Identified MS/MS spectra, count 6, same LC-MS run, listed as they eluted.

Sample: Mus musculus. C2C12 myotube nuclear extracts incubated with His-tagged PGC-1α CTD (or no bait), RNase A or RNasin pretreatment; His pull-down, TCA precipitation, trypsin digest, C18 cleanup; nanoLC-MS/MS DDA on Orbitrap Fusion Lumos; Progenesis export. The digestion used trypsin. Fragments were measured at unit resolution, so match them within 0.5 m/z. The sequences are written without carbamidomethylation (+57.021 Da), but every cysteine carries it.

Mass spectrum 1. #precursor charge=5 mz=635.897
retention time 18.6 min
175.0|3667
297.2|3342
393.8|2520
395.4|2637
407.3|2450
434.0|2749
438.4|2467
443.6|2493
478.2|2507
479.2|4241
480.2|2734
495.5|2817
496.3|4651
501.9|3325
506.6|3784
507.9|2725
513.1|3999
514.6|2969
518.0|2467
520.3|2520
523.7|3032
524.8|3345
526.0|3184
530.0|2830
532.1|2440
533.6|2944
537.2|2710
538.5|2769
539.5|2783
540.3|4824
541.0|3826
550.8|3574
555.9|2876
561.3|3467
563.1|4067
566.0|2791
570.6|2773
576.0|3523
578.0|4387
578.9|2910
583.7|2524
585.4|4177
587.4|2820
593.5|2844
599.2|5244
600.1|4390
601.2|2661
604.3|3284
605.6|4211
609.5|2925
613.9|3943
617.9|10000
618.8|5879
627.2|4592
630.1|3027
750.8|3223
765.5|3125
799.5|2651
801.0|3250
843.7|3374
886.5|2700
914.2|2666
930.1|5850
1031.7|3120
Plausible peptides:
1. QAPQAAGDSSSDSDSSSSEEEEKTPKPPAKK: 90%
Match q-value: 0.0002
Source protein: Nucleolar and coiled-body phosphoprotein 1 (Nolc1, E9Q5C9)
Measured neutral mass: 3174.449 Da
Peak identities: 540.3 y5 | 765.5 y7 | 434.0 y8++ | 799.5 y14++ | 886.5 y16++ | 930.1 y17++ | 297.2 b3 | 496.3 b5 | 407.3 b4-H2O | 478.2 b5-H2O

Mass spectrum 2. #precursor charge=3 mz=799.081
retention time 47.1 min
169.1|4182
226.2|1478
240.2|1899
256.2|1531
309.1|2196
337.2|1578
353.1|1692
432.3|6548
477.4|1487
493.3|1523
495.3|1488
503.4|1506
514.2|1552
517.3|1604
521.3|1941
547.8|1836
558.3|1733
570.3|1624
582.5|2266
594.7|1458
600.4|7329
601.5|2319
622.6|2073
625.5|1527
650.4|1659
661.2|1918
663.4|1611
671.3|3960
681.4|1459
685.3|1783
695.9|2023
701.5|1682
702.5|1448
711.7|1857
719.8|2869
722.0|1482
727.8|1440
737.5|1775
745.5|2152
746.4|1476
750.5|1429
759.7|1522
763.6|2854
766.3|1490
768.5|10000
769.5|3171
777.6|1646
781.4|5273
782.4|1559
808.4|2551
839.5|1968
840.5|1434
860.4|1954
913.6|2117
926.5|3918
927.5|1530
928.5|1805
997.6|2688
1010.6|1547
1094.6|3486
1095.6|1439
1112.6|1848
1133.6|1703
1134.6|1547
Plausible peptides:
1. EKFFQTPPSAPAPASAPAPAPTSK: 99%
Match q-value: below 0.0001
Source protein: MICAL-like protein 2 (Micall2, Q3TN34)
Measured neutral mass: 2394.221 Da
Peak identities: 432.3 y4 | 503.4 y5 | 600.4 y6 | 671.3 y7 | 768.5 y8 | 839.5 y9 | 926.5 y10 | 997.6 y11 | 1094.6 y12 | 547.8 y12++ | 759.7 y17++ | 781.4 b6 | 240.2 b2-H2O | 1133.6 b10 or y23++ | 601.5 y6 M+1 | 769.5 y8 M+1 | 782.4 b6 M+1 | 927.5 y10 M+1 | 1095.6 y12 M+1

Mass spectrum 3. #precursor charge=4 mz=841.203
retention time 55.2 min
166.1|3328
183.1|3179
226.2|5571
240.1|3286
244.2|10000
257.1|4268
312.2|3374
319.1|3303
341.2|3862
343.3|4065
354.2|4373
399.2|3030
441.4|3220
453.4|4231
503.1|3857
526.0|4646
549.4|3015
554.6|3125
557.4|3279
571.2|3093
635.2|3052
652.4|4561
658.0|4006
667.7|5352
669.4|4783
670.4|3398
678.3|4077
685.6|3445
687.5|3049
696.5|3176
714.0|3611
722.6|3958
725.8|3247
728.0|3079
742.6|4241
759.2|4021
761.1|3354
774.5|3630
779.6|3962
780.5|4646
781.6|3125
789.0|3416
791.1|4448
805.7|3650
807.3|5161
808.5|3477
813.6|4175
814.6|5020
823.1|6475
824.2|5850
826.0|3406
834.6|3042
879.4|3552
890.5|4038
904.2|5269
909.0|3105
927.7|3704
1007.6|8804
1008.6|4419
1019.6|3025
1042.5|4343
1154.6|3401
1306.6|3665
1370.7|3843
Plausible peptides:
1. VM[Oxidation]QQQQQATQQQLPQKVQAQVIQETIVPK: 90%
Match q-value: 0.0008
Measured neutral mass: 3360.783 Da
Peak identities: 244.2 y2 | 343.3 y3 | 557.4 y5 | 814.6 y7 | 927.7 y8 | 1154.6 y10 | 791.1 y14++ | 503.1 b4 | 226.2 y2-H2O

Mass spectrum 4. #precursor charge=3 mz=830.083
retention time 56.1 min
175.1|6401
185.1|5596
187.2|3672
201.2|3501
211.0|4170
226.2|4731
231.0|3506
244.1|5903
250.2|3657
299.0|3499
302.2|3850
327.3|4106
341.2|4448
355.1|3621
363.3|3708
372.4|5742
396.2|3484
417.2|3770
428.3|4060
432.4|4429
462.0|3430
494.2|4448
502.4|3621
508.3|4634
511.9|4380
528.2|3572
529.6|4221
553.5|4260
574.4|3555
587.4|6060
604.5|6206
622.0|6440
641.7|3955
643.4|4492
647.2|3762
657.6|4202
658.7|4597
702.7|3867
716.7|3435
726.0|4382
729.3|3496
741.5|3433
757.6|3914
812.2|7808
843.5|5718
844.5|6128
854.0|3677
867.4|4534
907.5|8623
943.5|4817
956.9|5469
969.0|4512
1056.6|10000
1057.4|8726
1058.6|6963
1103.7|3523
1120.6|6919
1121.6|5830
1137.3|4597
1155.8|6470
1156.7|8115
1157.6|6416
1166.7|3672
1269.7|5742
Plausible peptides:
1. DKGVLQDGEDVLVNVNM[Oxidation]VDKER: 98%
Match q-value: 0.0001
Source protein: U4/U6.U5 tri-snRNP-associated protein 1 (Sart1, Q9Z315)
Measured neutral mass: 2487.227 Da
Peak identities: 175.1 y1 | 432.4 y3 | 907.5 y7 | 1120.6 y9 | 716.7 y12++ | 867.4 y15++ | 244.1 b2 | 1156.7 b11 | 1269.7 b12 | 1121.6 y9 M+1

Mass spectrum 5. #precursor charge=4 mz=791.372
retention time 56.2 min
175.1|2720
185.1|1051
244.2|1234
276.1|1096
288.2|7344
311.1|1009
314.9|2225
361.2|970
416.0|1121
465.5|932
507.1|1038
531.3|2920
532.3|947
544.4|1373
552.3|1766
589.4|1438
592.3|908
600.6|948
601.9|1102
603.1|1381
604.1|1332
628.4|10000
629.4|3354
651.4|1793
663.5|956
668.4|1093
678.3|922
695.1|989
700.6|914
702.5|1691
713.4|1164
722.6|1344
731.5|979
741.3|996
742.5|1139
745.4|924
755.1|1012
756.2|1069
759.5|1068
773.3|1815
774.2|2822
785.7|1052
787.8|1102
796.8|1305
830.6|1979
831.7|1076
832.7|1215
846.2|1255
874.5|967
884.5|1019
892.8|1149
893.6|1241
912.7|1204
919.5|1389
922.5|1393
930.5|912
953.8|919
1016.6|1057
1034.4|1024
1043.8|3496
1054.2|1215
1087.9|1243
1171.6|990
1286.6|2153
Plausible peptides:
1. CDIDIRKDLYANNVM[Oxidation]SGGTTMYPGIADR: 85%
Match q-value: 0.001
Source protein: Actin, alpha skeletal muscle (Acta1, P68134)
Measured neutral mass: 3161.459 Da
Peak identities: 175.1 y1 | 361.2 y3 | 531.3 y5 | 628.4 y6 | 314.9 y6++ | 922.5 y8 | 663.5 y13++ | 276.1 b2 | 1016.6 b8 | 846.2 b14++ | 919.5 b15++ | 884.5 b7-NH3 | 745.4 a6 | 773.3 b6 or y7-H2O | 532.3 y5 M+1 | 629.4 y6 M+1

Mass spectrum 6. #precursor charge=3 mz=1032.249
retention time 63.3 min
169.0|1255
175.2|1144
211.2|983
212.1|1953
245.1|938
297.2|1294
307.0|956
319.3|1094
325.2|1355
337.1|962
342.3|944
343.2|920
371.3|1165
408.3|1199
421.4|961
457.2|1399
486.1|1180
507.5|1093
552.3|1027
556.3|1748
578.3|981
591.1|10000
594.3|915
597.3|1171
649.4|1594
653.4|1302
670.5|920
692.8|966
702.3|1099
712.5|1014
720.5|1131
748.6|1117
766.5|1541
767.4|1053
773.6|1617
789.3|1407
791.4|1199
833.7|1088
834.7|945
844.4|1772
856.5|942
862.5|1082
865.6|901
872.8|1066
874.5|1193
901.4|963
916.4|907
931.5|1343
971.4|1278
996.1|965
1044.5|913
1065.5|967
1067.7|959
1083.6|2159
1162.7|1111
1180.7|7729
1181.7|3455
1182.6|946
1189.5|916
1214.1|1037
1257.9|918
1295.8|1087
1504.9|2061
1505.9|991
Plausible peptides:
1. VGKAVTPPM[Oxidation]PLLTPATPGGLPPAAAVAAAAATAK: 90%
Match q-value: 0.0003
Source protein: Poly(U)-binding-splicing factor PUF60 (Puf60, Q3UEB3)
Measured neutral mass: 3093.725 Da
Peak identities: 319.3 y3 | 773.6 y9 | 1083.6 y13 | 1180.7 y14 | 591.1 y14++ | 1504.9 y18 | 556.3 b6 | 653.4 b7 | 901.4 b19++ | 1162.7 y14-H2O | 844.4 b17++ or y10 | 1181.7 y14 M+1 | 1505.9 y18 M+1